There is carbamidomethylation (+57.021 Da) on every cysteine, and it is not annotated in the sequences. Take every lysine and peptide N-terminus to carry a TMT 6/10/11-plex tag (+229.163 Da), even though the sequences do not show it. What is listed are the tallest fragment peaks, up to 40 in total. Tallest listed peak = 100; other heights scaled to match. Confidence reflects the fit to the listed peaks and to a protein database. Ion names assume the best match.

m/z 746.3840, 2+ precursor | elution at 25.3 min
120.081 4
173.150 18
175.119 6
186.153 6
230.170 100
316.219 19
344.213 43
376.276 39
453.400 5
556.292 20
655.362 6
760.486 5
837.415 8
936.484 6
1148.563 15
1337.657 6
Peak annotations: 376.28 -> y1 +K; 837.42 -> y4 +CWD; 936.48 -> y5 +V; 1148.56 -> y7 +PD; 344.21 -> b1 +N; 556.29 -> b3 +PD; 655.36 -> b4 +V; 316.22 -> a1; 230.17 -> cleaved tag
Peptide call: NPDVCWDK
Reliability: 99%
Mods: only the fixed ones
Monoisotopic mass: 1490.7593 Da
Error: -4.0 ppm
Matched intensity: 84%
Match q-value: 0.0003
Species: Danio rerio
Residues whose order the peaks leave open: P2-D3, C5-D7

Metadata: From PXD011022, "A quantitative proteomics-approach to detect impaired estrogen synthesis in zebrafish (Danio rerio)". In terms of species, the sample is from Danio rerio. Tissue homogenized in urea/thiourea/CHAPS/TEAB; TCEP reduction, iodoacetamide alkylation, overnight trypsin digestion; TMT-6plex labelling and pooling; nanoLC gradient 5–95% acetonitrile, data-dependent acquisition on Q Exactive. Sample conditions: material: testis; time: 21 days exposure. Enzymatic digestion was performed using trypsin. Spectrometer: Q Exactive.